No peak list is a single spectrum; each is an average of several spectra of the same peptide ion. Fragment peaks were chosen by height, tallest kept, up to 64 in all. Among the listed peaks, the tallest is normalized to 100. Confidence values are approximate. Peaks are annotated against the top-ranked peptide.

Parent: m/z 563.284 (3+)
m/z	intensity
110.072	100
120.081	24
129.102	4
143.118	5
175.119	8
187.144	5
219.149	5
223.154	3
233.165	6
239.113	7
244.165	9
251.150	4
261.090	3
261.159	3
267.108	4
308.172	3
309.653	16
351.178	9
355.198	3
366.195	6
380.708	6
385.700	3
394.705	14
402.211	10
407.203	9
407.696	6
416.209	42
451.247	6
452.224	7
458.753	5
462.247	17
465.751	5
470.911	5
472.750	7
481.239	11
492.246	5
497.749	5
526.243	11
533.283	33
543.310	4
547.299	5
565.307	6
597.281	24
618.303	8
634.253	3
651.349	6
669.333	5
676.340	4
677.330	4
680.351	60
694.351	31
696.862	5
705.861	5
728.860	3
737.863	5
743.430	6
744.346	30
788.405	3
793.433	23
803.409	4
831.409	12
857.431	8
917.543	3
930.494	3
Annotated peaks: y1 +R 175.119; y4 +GFM(ox) 526.243; y5 +A 597.281; y6 +F 744.346; y7 +L 857.431; y8++ +H 497.749; y11++ +TLE 669.333; y12++ +H 737.863; y12+++ 492.246; b3 +(carb)-GIH 351.178; b4 +T 452.224; b5 +L 565.307; b6 +E 694.351; b7 +H 831.409; b7++ 416.209; b8++ +L 472.750; y4-CH4SO 462.247; y5-CH4SO 533.283; y6-CH4SO 680.351; y7-CH4SO 793.433; y8-CH4SO 930.494; y8-CH4SO++ 465.751; y12-CH4SO++ 705.861; y12-H2O++ 728.860; b5-H2O 547.299; b6-H2O 676.340; b7-H2O++ 407.203; a7 803.409; int. IH-CO 223.154; int. LF-CO 233.165; int. HT 239.113; int. IH 251.150; int. LF 261.159; int. EH 267.108; int. HTLE 481.239; imm. H 110.072; imm. F 120.081
Candidates, best first:
#1 (carb)-GIHTLEHLFAGFM(ox)R, probability 0.99
Mods: carbamylation on the N-terminus and oxidation on M13
Explained intensity: 78%
Bonds covered: 10 of 13
Source protein: S-ribosylhomocysteine lyase (luxS, P45578)
Residues the ladder does not order: G1-I2, G11-M13

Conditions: The biological material was derived from Escherichia coli. Acquired with HCD fragmentation.